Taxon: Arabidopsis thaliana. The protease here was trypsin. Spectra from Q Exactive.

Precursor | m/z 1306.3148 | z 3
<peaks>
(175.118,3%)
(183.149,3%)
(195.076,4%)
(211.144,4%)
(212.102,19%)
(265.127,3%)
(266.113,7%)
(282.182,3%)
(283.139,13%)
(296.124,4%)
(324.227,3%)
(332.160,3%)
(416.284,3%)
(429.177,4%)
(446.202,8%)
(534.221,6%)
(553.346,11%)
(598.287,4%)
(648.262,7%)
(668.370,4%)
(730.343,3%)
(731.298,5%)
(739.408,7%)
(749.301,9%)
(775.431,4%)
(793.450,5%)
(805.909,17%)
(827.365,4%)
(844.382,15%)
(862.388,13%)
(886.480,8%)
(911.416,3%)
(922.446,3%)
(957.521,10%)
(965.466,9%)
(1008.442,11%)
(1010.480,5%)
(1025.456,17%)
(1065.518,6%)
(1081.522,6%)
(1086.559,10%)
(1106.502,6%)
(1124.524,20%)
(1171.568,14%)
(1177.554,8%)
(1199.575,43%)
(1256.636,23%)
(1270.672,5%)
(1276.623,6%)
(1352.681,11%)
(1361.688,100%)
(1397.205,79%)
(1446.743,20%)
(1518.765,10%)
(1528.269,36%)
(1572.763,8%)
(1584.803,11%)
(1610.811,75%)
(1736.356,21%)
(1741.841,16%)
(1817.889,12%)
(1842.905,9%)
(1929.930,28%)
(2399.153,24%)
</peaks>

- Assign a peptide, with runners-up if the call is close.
  - NPAYSDTLYVAPLIGPDTVSTMPDQALEAFADHGIVK: very high

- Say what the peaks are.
  internal PL-CO = 183.149; b2-NH3 = 195.076; internal PL = 211.144; b2 = 212.102; b3-H2O = 265.127; b3-NH3 = 266.113; internal APL = 282.182; b3 = 283.139; internal PLI = 324.227; internal PAY = 332.160; y4 = 416.284; b4-NH3 = 429.177; b4 = 446.202; internal PAYSD = 534.221; y5 = 553.346; b6 = 648.262; y6 = 668.370; b7-H2O = 731.298; y7 = 739.408; b7 = 749.301; y15++ = 805.909; b8-H2O = 844.382; b8 = 862.388; y8 = 886.480; y9 = 957.521; y18++ = 965.466; b9-NH3 = 1008.442; b9 = 1025.456; y20++ = 1065.518; y10 = 1086.559; b10-H2O = 1106.502; b10 = 1124.524; y22++ = 1171.568; b11-H2O = 1177.554; y24++ = 1256.636; y12 = 1270.672; y26-H2O++ = 1352.681; y26++ = 1361.688; y27++ = 1397.205; y28++ = 1446.743; b14 = 1518.765; y29++ = 1528.269; y30++ = 1584.803; y15 = 1610.811; y33++ = 1736.356; y16 = 1741.841; y34++ = 1817.889; y17 = 1842.905; y18 = 1929.930; y23 = 2399.153

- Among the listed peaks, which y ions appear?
  y4, y5, y6, y7, y8, y9, y10, y12, y15, y16, y17, y18, y20, y22, y23, y24, y26, y27, y28, y29, y30, y33 and y34.